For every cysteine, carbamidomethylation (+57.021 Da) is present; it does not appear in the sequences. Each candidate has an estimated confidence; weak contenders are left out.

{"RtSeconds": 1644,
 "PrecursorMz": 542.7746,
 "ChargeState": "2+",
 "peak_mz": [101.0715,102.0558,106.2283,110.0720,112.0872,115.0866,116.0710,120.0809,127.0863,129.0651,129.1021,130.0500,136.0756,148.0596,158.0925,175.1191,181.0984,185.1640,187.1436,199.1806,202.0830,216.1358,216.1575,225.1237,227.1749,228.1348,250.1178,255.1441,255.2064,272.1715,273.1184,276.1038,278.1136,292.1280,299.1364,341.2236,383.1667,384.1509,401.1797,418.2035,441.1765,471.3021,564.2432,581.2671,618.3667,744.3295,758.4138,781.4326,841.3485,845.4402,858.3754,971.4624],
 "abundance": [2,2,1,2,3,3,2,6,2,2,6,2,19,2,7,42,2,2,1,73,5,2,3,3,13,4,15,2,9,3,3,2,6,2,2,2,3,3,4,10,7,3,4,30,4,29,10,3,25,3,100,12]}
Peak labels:
175.1191  y1 +R
418.2035  y3 +QD
581.2671  y4 +Y
744.3295  y5 +Y
858.3754  y6 +N
971.4624  y7 +I
227.1749  b2 +LI
341.2236  b3 +N
158.0925  y1-NH3
273.1184  y2-NH3
401.1797  y3-NH3
564.2432  y4-NH3
841.3485  y6-NH3
199.1806  a2
228.1348  internal-IN
250.1178  internal-NY-CO
278.1136  internal-NY
292.1280  internal-YQ
441.1765  internal-NYY
101.0715  immonium Q
112.0872  immonium R-NH3
136.0756  immonium Y
Suggested sequence: LINYYQDR, probability 0.99
Modifications: none | Error: -0.2 ppm | Bond coverage: 6 of 7 | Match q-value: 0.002 | Neutral mass: 1083.535 Da | Cleavage: one end was not made by the enzyme | Order not fixed by the main ion series: Q6-D7

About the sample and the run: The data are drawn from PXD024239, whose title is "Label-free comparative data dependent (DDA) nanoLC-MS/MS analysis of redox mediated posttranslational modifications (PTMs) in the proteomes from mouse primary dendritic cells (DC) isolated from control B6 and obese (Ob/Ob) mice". The sample material stems from Mus musculus. Proteins were cut into peptides with trypsin. Instrument for these spectra: Q Exactive HF.